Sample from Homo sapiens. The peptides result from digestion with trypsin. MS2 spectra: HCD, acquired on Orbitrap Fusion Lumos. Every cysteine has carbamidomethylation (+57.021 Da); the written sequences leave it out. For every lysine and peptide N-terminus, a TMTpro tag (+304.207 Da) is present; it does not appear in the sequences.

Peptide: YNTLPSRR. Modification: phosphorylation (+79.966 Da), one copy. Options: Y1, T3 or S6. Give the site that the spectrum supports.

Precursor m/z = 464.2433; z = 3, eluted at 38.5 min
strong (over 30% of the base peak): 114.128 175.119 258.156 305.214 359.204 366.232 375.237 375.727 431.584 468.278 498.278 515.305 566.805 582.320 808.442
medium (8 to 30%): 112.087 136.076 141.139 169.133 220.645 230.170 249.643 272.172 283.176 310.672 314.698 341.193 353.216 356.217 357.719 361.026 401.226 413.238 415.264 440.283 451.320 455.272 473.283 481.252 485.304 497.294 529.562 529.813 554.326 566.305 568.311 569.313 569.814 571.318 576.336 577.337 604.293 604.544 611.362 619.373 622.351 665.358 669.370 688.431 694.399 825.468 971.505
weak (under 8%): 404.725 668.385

Modification site T3, peptide YNT[+79.9663]LPSRR. Compatible with b1 at 468.278 and b2 at 582.320: T3. Not compatible: Y1. A modification at T3 accounts for y4++ at 258.156, y5++ at 314.698 and y4 at 515.305, whereas one at S6 does not.

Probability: 0.99
Fragment matches: [(498.278, "y4-NH3"), (175.119, "y1"), (468.278, "b1"), (515.305, "y4"), (582.320, "b2"), (431.584, "p-H3PO4+++"), (258.156, "y4++"), (305.214, "intact tag"), (136.076, "Imm-Y"), (665.358, "b3-H3PO4"), (440.283, "a1"), (341.193, "PSR internal"), (249.643, "y4-NH3++"), (401.226, "y3-NH3"), (611.362, "y5-NH3"), (497.294, "y4-H2O"), (825.468, "y7-H3PO4"), (314.698, "y5++"), (413.238, "y7-H3PO4++"), (112.087, "Imm-R-NH3"), (356.217, "y6-H3PO4++"), (554.326, "a2")]